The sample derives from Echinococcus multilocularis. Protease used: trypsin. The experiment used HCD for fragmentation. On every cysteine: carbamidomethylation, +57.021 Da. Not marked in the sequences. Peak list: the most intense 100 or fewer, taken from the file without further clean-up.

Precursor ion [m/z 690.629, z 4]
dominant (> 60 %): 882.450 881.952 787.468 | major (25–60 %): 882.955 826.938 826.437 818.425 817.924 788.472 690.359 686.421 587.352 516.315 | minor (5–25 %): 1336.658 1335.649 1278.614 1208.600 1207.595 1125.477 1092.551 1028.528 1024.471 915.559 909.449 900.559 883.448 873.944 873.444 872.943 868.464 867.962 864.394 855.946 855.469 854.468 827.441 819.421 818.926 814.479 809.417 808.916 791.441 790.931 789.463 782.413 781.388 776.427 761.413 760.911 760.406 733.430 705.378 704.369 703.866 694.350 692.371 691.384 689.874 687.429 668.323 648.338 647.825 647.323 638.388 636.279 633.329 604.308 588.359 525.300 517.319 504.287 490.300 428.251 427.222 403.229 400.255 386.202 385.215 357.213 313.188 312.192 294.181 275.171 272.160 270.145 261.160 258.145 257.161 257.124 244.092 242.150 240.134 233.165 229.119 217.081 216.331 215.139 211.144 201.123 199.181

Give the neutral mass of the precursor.
First m/z − 1.00728, then × 4: 2758.487 Da.

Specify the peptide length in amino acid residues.
Residues: 25.

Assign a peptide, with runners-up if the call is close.
* KIDAPLTDSQSHLLDQPLTVALQQK, probability 99%

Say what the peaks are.
int TV = 201.12 | int PL = 211.14 | int LT = 215.14 | int TD = 217.08 | int ID = 229.12 | int LQ = 242.15 | int DQ = 244.09 | int QQ = 257.12 | y2-H2O = 257.16 | y2-NH3 = 258.15 | int TVA = 272.16 | y2 = 275.17 | y5(2+) = 294.18 | int PLT = 312.19 | int ALQ = 313.19 | b3 = 357.21 | y3-NH3 = 386.20 | a4 = 400.26 | y3 = 403.23 | int PLTD = 427.22 | b4 = 428.25 | y9-H2O(2+) = 490.30 | y4 = 516.32 | y4 13C = 517.32 | b5 = 525.30 | y5 = 587.35 | y5 13C = 588.36 | b6 = 638.39 | b12(2+) = 647.32 | b12(2+) 13C = 647.83 | y6 = 686.42 | y6 13C = 687.43 | b13(2+) = 703.87 | b13(2+) 13C = 704.37 | b14(2+) = 760.41 | b14(2+) 13C = 760.91 | b14(2+) 13C2 = 761.41 | y7 = 787.47 | y7 13C = 788.47 | b15-H2O(2+) = 808.92 | b15-H2O(2+) 13C = 809.42 | b15(2+) = 817.92 | b15(2+) 13C = 818.43 | b15(2+) 13C2 = 818.93 | b15(2+) 13C3 = 819.42 | b8 = 854.47 | b16-H2O(2+) = 872.94 | b16-NH3(2+) = 873.44 | b16-NH3(2+) 13C = 873.94 | b16(2+) = 881.95 | b16(2+) 13C = 882.45 | b16(2+) 13C2 = 882.96 | y8 = 900.56 | b19-H2O(2+) = 1028.53

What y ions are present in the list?
y2, y3, y4, y5, y6, y7 and y8.